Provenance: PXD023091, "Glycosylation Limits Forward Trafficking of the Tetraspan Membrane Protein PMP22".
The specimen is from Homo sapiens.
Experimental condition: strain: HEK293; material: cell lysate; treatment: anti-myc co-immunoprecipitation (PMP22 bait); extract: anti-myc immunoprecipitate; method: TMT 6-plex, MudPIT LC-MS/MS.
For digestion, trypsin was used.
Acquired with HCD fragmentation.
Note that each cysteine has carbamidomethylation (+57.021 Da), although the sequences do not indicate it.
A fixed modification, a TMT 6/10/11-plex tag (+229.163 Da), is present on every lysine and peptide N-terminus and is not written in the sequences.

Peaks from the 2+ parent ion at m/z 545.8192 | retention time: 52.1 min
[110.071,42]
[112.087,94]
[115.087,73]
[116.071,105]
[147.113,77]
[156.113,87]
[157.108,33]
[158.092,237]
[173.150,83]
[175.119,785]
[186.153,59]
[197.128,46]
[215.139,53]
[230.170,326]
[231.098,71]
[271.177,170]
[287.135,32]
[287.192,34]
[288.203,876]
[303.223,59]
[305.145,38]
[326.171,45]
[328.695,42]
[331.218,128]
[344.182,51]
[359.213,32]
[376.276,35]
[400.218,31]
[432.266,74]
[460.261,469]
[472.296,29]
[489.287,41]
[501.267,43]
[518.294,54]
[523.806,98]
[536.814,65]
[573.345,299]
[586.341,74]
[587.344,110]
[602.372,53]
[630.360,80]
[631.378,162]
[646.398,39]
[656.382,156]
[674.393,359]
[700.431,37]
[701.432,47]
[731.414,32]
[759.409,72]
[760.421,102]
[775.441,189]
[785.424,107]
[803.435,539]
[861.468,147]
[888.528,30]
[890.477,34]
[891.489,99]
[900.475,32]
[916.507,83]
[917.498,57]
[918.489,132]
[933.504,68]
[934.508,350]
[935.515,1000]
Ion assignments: {"288.203": "y2", "175.119": "y1", "803.435": "b5", "460.261": "b2", "674.393": "b4", "230.170": "cleaved tag", "573.345": "b3", "158.092": "y1-17", "775.441": "a5", "271.177": "y2-17", "631.378": "y5", "656.382": "b4-18", "331.218": "b1", "785.424": "b5-18", "760.421": "y6", "112.087": "imm. R-17", "432.266": "a2", "231.098": "int(TE)", "536.814": "p-18(2+)", "303.223": "a1", "518.294": "y4", "215.139": "int(IT)", "344.182": "int(EIT)", "197.128": "int(IT-18)", "326.171": "int(EIT-18)", "501.267": "y4-17", "646.398": "a4", "157.108": "y1-18", "400.218": "y3-17"}
Call: TEITELR (high)
Mods: only the fixed ones; Mass error: +0.5 ppm; Bonds covered: 6 of 6; Source protein: Keratin, type I cytoskeletal 13 (KRT13, P13646); Position in protein: 319-325; Order taken from the database: none